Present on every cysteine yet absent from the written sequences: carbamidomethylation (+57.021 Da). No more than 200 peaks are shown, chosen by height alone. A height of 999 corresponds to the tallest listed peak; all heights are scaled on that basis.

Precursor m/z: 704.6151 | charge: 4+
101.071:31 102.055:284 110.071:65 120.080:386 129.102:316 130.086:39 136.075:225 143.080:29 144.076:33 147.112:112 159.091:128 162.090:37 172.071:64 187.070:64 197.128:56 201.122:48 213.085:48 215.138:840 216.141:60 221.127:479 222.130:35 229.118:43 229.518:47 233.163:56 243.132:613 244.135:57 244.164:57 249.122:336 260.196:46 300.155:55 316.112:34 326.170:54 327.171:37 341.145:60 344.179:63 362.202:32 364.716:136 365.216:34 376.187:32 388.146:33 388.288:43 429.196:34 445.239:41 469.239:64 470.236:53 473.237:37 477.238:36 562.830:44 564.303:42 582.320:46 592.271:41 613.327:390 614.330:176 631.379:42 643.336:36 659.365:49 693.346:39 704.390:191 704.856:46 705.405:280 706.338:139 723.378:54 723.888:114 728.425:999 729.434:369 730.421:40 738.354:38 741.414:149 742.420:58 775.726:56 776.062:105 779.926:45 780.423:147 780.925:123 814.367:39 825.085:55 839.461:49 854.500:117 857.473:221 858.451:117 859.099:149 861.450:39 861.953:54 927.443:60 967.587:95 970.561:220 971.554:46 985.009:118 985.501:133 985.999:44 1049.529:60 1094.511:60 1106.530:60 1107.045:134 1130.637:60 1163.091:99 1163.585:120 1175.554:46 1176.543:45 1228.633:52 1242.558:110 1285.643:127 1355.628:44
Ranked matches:
1. LETFLDQGERVELGEELEPQDKLK | 99%
PTMs: none
Theoretical neutral mass: 2814.4287 Da
Precursor error: +0.9 ppm
Matched intensity: 60%
Cleavages seen: 13 of 23
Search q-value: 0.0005
Protein's organism: Vibrio cholerae
Residues the ladder does not order: L1-E2, L5-Q7, G8-L13, Q20-D21
Annotated peaks:
728.425 y6
215.138 a2
243.132 b2
221.127 int. TF-28
120.080 imm F
729.434 y6 isotope
249.122 int. TF
129.102 y1-18
102.055 imm E
857.473 y7
970.561 y8
364.716 y6^2
1285.643 y11
1163.585 y20^2 isotope
985.009 y17^2
147.112 y1
776.062 y20^3 isotope
1163.091 y20^2
469.239 int. PQDK
187.070 int. GE
344.179 b3
341.145 int. PQD
216.141 a2 isotope
244.135 b2 isotope
775.726 y20^3
300.155 int. ELG
326.170 b3-18
1228.633 y10
839.461 y7-18
201.122 int. LD-28
582.320 int. PQDKL
260.196 y2
229.118 int. LD
388.288 y3
631.379 y5
130.086 y1-17
473.237 b4-18
643.336 y11^2
222.130 int. TF-28 isotope
429.196 int. ELGE
365.216 y6^2 isotope
316.112 int. GEE
362.202 int. TFL
376.187 int. FLD
101.071 imm Q

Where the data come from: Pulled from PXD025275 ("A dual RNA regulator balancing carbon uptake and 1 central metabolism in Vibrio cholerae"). Taxonomy: Vibrio cholerae O1 biovar El Tor str. N16961. Conditions of this sample: material: cell lysate immunoprecipitate; genotype: wild type with SPA-tagged vcdP over-expression plasmid; treatment: anti-FLAG pull-down; medium: LB; time: mid-log phase. Peptides were produced with trypsin as the protease. Spectra from Q Exactive Plus, fragmentation method HCD.